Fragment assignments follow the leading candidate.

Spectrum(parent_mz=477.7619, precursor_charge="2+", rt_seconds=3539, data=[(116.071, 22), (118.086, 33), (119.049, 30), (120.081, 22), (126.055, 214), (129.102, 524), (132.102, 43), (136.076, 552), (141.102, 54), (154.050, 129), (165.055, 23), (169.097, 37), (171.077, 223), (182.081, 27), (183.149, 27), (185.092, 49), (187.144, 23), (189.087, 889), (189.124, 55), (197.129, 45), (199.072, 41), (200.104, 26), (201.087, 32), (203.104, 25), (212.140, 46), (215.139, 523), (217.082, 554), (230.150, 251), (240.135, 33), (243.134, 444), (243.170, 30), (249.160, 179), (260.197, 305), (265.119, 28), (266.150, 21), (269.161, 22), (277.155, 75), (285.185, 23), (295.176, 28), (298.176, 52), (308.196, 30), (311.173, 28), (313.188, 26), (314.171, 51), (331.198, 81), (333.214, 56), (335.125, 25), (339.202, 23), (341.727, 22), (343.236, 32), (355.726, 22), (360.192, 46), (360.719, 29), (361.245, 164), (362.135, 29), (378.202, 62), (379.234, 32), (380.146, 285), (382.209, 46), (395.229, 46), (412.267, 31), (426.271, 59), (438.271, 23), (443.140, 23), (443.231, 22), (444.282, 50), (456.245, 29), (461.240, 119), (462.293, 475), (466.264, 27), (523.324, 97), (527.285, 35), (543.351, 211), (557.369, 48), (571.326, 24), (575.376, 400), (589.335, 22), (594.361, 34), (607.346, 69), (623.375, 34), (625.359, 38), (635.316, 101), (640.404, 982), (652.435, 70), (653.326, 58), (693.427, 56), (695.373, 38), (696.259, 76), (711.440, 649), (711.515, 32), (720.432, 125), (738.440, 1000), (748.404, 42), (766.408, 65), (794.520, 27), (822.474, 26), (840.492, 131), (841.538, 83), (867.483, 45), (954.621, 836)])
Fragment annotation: y1 132.10 | y2 260.20 | y3 361.25 | y4 462.29 | y5 575.38 | y6 738.44 | y7 867.48 | b2 217.08 | b3 380.15 | y2-NH3 243.17 | y3-H2O 343.24 | y4-H2O 444.28 | y5-H2O 557.37 | y6-H2O 720.43 | y6-H2O++ 360.72 | b2-H2O 199.07 | b3-H2O 362.14 | a2 189.09 | internal TTK-H2O 313.19 | internal TTK 331.20 | internal YLT-H2O 360.19 | internal YLT 378.20 | immonium Y 136.08
Proposed sequence: SEYLTTKI - very high, 99%
Mods: none; Formula: C43H71N9O15; Monoisotopic mass: 953.5070 Da; Error: +2.4 ppm; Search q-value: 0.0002
Probably co-isolated: LEAPPISKV, charge 2, m/z 477.29; its peaks: y1 118.09 | b2 243.13 | b3 314.17 | y3 333.21 | y5 543.35 | y6 640.40 | y7 711.44

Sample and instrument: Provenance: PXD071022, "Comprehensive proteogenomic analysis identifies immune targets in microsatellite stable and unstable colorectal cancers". Biological source: Homo sapiens. Recorded for this sample: material: primary tumor tissue (large intestine); clinical group: mucinous adenocarcinoma; extract: HLA class I peptides (W6/32 immunoprecipitation). Peptides analyzed as is, no protease digest. Instrument | Orbitrap Ascend.